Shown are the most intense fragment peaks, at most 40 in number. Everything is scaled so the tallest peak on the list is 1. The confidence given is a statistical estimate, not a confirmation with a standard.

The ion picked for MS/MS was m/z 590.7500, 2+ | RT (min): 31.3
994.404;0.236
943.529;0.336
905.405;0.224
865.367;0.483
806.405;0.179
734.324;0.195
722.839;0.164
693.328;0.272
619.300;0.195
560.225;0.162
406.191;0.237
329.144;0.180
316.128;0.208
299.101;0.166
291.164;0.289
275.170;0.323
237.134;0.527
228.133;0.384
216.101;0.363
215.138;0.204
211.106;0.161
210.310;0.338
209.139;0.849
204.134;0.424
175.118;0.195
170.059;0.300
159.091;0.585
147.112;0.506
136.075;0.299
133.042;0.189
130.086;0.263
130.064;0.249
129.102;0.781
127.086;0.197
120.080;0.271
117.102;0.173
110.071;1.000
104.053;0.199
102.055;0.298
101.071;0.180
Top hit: WEMDNVDSGK - very strong
Calculated mass: 1179.4866 Da; Precursor mass error: -1.0 ppm; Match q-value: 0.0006; Protein match: Trichohyalin-like isoform X1 (LOC116302387, A0A6P8IMB6); Residues the ladder does not order: N5-V6
Labelled peaks: 102.055 immonium E; 104.053 immonium M; 129.102 y1-H2O; 130.086 y1-NH3; 147.112 y1; 159.091 immonium W; 204.134 y2; 291.164 y3; 316.128 b2; 329.144 DNV internal; 406.191 y4; 619.300 y6; 734.324 y7; 865.367 y8; 994.404 y9

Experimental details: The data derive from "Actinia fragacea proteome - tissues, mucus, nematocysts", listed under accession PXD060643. The sample under study is from Actinia fragacea. Recorded for this sample: extract: SDT buffer protein extract, trypsin digest. Digestion was done with trypsin. Instrument used: Q Exactive HF. Fragmentation used: HCD.